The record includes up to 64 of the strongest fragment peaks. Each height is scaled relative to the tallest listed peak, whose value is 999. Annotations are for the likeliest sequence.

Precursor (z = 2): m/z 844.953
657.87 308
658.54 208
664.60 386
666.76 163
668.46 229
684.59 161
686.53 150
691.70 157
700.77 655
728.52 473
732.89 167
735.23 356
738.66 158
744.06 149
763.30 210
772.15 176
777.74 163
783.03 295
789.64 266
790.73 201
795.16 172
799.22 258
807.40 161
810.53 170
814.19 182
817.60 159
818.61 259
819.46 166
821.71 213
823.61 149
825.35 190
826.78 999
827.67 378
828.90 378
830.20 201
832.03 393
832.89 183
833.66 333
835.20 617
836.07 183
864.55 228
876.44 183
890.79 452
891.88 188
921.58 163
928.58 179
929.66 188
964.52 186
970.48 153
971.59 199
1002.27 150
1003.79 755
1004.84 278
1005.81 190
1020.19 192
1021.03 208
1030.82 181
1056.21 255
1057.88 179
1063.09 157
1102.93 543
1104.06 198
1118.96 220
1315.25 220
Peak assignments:
1003.79: y9
700.77: y13++
1102.93: y10
890.79: y8
1004.84: y9 iso1
789.64: y7
668.46: b7-H2O
658.54: a7
1104.06: y10 iso1
891.88: y8 iso1
686.53: b7
Sequence: DSSPSLVITTLELADK
ID confidence: strong
Chemical formula: C73H125N17O28
Calculated monoisotopic mass: 1687.8880 Da
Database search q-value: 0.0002
Order not fixed by the main ion series: D1-S3, P4-L6, T10-K16

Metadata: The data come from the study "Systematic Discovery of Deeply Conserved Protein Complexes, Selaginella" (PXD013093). Organism(s): Selaginella moellendorffii. Experimental condition: run type: fraction series; material: green tissue; extract: native protein extract, size exclusion chromatography; fraction: SEC fraction 06. For digestion, trypsin was used. What were the spectra measured on? Orbitrap Fusion Lumos. Expect fragment mass errors of up to 0.5 m/z.